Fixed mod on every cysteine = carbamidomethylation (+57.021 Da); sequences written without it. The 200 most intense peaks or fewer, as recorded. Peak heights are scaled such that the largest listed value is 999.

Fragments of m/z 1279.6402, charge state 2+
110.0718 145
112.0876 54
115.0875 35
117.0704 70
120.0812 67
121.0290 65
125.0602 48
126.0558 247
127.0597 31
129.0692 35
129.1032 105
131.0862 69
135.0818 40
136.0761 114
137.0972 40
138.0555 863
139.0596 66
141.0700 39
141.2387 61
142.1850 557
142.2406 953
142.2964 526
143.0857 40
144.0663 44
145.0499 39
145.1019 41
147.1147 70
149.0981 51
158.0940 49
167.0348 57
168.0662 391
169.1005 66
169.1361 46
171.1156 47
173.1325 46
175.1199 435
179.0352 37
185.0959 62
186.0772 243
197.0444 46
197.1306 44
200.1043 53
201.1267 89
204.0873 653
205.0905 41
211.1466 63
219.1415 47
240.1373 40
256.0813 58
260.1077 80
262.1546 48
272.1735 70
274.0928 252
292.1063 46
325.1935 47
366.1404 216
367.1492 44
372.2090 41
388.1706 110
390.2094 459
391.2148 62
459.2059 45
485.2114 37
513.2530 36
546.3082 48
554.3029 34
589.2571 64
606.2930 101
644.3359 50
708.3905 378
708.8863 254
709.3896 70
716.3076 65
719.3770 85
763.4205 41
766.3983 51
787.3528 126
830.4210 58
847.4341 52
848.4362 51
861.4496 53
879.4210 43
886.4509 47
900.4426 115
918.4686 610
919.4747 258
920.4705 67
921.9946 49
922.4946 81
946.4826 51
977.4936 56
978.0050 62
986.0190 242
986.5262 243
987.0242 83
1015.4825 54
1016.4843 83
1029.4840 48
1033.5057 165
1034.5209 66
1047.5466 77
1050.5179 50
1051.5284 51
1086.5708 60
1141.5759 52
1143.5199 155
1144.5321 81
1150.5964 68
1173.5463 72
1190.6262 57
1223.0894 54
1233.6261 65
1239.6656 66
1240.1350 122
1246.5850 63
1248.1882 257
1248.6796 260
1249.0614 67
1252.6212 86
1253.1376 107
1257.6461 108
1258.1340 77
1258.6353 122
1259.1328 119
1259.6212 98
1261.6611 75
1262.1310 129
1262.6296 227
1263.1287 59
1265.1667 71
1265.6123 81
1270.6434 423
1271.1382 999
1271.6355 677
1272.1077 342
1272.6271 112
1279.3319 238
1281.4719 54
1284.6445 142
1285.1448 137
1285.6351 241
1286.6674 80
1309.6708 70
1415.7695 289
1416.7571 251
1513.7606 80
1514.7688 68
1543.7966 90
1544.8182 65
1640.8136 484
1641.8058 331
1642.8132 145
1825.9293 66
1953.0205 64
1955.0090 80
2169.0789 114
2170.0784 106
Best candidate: MQQAEQALQDILRDAQISEGASR [very strong]
Modifications: none | Monoisotopic mass: 2557.2555 Da | Share of listed intensity explained: 43% | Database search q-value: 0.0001 | Protein: Laminin subunit gamma-2 (LAMC2, Q13753) | Residues: 653-675 | Observed mass: 2557.266 Da
Peak annotations: precursor-17^2 = 1271.1382, precursor-17^2 13C = 1271.6355, y9 = 918.4686, b14 = 1640.8136, y4 = 390.2094, y1 = 175.1199, precursor-18^2 = 1270.6434, y13^2 = 708.3905, b14 13C = 1641.8058, y13 = 1415.7695, y9 13C = 919.4747, y13^2 13C = 708.8863, y18^2 13C = 986.5262, y18^2 = 986.0190, y12-17 = 1285.6351, y10 = 1033.5057, b10 = 1143.5199, b14 13C2 = 1642.8132, b7 = 787.3528, y9-18 = 900.4426, b19 = 2169.0789, b3 = 388.1706, b19 13C = 2170.0784, y6 = 606.2930, IS internal = 201.1267, y7 = 719.3770, y18^2 13C2 = 987.0242, y10-17 = 1016.4843, y17^2 13C = 922.4946, b10 13C = 1144.5321, y14-17 = 1513.7606, b2 = 260.1077, y13^2 13C2 = 709.3896, y14-17 13C = 1514.7688, y9 13C2 = 920.4705, y17-17 = 1825.9293, b6 = 716.3076, b17 = 1953.0205, y6-17 = 589.2571, y4 13C = 391.2148, y8-17 = 830.4210, y18-17^2 = 977.4936, y10-18 = 1015.4825, R-17 immonium = 112.0876, QA internal = 200.1043, y21-17^2 = 1141.5759, y8 = 847.4341, y8 13C = 848.4362, y17^2 = 921.9946, y1-17 = 158.0940, y2 = 262.1546, b4 = 459.2059, y4-18 = 372.2090

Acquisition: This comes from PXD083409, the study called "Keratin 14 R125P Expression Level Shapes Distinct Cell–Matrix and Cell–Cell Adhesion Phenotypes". The sample originates from Homo sapiens. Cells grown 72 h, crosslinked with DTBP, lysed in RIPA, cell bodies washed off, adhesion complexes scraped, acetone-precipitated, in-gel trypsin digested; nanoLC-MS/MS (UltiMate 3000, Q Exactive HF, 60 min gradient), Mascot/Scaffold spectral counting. Sample conditions: material: integrin adhesion complexes from keratinocytes; time: 72 h culture; extract: DTBP-crosslinked integrin adhesion complex isolation, in-gel trypsin digestion. Digest: trypsin. Instrument = Q Exactive HF.